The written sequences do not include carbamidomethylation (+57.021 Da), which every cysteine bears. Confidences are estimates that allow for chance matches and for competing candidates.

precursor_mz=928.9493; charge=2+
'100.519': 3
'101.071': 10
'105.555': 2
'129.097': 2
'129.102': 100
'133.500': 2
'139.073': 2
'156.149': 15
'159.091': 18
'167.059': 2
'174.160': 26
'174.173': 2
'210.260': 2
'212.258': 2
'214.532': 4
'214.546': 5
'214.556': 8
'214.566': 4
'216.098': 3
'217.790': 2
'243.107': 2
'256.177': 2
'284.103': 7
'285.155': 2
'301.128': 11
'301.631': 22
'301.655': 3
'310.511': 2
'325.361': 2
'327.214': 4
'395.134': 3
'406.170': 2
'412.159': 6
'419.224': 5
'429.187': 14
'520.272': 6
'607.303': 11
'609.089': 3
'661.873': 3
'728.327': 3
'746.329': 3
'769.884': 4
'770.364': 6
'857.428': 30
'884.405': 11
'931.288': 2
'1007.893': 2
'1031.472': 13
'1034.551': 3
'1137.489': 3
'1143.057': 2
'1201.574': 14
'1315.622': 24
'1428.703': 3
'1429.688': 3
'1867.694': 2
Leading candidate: WNQINGLFNYSTGSQK, 0.99
Modifications: none; Chemical formula: C83H121N23O26; Error: -0.7 ppm; Matched intensity: 58%; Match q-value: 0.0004; Precursor neutral mass: 1855.884 Da; Residues the ladder does not order: W1-N2, G6-L7, G13-K16
Assignments: {"101.07": "Q immonium", "129.10": "y1-H2O", "159.09": "W immonium", "284.10": "b2-NH3", "285.16": "ING internal", "301.13": "b2", "412.16": "b3-NH3", "419.22": "y4", "429.19": "b3", "520.27": "y5", "607.30": "y6", "769.88": "y14-H2O++", "770.36": "y7", "884.41": "y8", "1031.47": "y9", "1201.57": "y11", "1315.62": "y12", "1428.70": "y13"}

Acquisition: Digested with trypsin. Acquired on Q Exactive HF-X. The software merged each recognised isotope cluster into one peak at charge 1.